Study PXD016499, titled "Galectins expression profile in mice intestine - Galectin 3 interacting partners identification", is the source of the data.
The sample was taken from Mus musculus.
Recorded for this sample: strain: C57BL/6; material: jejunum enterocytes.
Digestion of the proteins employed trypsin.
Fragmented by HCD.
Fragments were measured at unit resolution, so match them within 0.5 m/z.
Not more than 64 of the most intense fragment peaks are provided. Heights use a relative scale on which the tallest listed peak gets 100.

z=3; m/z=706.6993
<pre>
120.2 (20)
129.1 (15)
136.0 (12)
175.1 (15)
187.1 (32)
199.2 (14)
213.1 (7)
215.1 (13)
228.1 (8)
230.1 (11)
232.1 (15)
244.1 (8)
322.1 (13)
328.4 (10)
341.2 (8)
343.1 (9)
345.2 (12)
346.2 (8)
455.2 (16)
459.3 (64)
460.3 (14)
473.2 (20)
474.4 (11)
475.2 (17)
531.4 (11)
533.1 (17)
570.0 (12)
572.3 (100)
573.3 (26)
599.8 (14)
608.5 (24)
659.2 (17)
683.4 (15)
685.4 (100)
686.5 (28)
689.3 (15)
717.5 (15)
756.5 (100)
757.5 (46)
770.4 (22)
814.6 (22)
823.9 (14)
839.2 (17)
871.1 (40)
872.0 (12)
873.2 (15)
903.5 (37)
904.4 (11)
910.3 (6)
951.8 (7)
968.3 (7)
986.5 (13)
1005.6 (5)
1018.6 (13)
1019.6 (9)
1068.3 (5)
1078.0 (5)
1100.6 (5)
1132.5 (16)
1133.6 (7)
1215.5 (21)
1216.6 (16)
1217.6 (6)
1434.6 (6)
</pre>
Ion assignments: 175.1 -> y1 | 232.1 -> y2 | 345.2 -> y3 | 459.3 -> y4 | 230.1 -> y4^2 | 572.3 -> y5 | 685.4 -> y6 | 756.5 -> y7 | 903.5 -> y8 | 1018.6 -> y9 | 1132.5 -> y10 | 823.9 -> y15^2 | 129.1 -> b2^2 | 473.2 -> b4 | 683.4 -> b6 | 770.4 -> b7 | 986.5 -> b9 | 1100.6 -> b10 | 1215.5 -> b11 | 608.5 -> b11^2 | 717.5 -> b13^2 | 215.1 -> y2-NH3 | 814.6 -> y15-H2O^2 | 455.2 -> b4-H2O | 228.1 -> b4-H2O^2 | 460.3 -> y4+i | 573.3 -> y5+i | 686.5 -> y6+i | 757.5 -> y7+i | 904.4 -> y8+i | 1019.6 -> y9+i | 1133.6 -> y10+i | 1216.6 -> b11+i
Call: KQDTPLSSENDFALINIGR
Confidence: firm, 99%
Next best: none
Modifications: none; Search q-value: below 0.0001; Observed mass: 2117.076 Da; Residues the ladder does not order: K1-Q2, D3-T4, P5-L6, S8-E9